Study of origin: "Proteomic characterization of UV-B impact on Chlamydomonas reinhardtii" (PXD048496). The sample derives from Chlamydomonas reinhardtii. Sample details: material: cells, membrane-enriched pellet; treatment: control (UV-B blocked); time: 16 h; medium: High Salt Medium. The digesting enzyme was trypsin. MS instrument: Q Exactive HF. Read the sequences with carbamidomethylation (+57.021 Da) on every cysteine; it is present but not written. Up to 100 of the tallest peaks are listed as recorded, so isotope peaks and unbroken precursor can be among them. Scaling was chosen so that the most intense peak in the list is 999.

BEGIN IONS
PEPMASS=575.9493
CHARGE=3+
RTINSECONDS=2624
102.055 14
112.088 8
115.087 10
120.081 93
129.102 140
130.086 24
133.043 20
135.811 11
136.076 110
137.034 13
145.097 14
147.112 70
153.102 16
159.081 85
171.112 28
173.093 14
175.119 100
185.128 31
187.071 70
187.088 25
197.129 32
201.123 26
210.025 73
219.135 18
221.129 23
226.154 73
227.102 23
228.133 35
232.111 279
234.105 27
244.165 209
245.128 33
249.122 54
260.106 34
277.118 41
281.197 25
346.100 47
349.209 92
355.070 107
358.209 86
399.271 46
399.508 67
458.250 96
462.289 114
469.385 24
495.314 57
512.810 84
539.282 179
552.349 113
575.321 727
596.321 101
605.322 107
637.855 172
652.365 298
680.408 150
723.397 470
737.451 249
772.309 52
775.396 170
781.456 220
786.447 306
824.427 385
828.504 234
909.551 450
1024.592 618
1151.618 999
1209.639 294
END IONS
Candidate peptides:
1. CVDAADDEIFKLTTK (0.90)
Molecular formula: C74H120N18O27S; Theoretical neutral mass: 1724.8291 Da; Precursor mass error: -1.8 ppm; From protein: ATP synthase gamma chain, chloroplastic (ATPC, P12113); Residues: 239-253; Species: Chlamydomonas reinhardtii; Precursor neutral mass: 1724.826 Da; Residues the ladder does not order: C1-V2, D3-A5, D6-I9, F10-K11
Peak identities:
| m/z | ion |
|---|---|
| 102.055 | immonium E |
| 120.081 | immonium F |
| 129.102 | y1-H2O |
| 130.086 | y1-NH3 |
| 133.043 | a1 |
| 147.112 | y1 |
| 232.111 | a2 |
| 260.106 | b2 |
| 349.209 | y3 |
| 462.289 | y4 |
| 596.321 | y10-H2O++ |
| 605.322 | y10++ |
| 737.451 | y6 |
| 1209.639 | y10 |